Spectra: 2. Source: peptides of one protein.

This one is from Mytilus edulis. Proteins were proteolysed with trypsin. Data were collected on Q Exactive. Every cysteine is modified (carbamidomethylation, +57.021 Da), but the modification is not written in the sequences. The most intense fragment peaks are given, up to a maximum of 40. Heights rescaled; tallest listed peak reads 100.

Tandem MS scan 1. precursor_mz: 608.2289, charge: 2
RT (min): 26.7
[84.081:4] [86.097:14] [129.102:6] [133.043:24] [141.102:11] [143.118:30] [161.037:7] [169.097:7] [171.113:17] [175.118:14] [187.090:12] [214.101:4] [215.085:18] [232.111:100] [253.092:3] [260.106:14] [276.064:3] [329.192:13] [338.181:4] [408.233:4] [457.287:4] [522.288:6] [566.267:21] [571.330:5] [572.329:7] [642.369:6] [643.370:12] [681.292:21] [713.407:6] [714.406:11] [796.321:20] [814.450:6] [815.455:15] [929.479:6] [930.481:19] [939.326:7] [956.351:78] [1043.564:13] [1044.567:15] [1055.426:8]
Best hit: CVCDDNNYR, 99%
Ion assignments:
[84.081:4] [?] [86.097:14] [?] [129.102:6] [?] [133.043:24] [a1] [141.102:11] [?] [143.118:30] [?] [161.037:7] [?] [169.097:7] [?] [171.113:17] [?] [175.118:14] [y1] [187.090:12] [?] [214.101:4] [?] [215.085:18] [?] [232.111:100] [a2] [253.092:3] [?] [260.106:14] [b2] [276.064:3] [CD internal] [329.192:13] [?] [338.181:4] [y2] [408.233:4] [?] [457.287:4] [?] [522.288:6] [?] [566.267:21] [y4] [571.330:5] [?] [572.329:7] [?] [642.369:6] [?] [643.370:12] [?] [681.292:21] [y5] [713.407:6] [?] [714.406:11] [?] [796.321:20] [y6] [814.450:6] [?] [815.455:15] [?] [929.479:6] [?] [930.481:19] [?] [939.326:7] [y7-NH3] [956.351:78] [y7] [1043.564:13] [?] [1044.567:15] [?] [1055.426:8] [y8]

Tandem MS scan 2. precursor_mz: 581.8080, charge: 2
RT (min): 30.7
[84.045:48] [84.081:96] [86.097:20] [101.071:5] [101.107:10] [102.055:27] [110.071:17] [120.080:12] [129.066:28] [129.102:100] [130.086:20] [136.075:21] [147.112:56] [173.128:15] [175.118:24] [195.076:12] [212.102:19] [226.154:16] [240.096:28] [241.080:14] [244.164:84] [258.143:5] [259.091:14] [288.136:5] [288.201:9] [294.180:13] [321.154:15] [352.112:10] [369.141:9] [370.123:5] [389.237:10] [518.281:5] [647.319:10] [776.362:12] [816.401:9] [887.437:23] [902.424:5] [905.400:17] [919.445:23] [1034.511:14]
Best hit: KFATEINDPK, 99%
Ion assignments:
[84.045:48] [E-H2O immonium] [84.081:96] [K-NH3 immonium] [86.097:20] [L/I immonium] [101.071:5] [?] [101.107:10] [a1] [102.055:27] [E immonium] [110.071:17] [?] [120.080:12] [F immonium] [129.066:28] [?] [129.102:100] [y1-H2O] [130.086:20] [y1-NH3] [136.075:21] [?] [147.112:56] [y1] [173.128:15] [?] [175.118:24] [?] [195.076:12] [?] [212.102:19] [?] [226.154:16] [y2-H2O] [240.096:28] [?] [241.080:14] [?] [244.164:84] [y2] [258.143:5] [?] [259.091:14] [?] [288.136:5] [?] [288.201:9] [?] [294.180:13] [?] [321.154:15] [?] [352.112:10] [?] [369.141:9] [?] [370.123:5] [?] [389.237:10] [?] [518.281:5] [?] [647.319:10] [?] [776.362:12] [?] [816.401:9] [y7] [887.437:23] [y8] [902.424:5] [b8-NH3] [905.400:17] [?] [919.445:23] [b8] [1034.511:14] [y9]

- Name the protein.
  Integrin beta (MEDL_52080, A0A8S3UF43).

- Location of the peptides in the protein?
  CVCDDNNYR (351-359), KFATEINDPK (491-500).

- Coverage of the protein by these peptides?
  Coverage = 19/543 residues = 3%.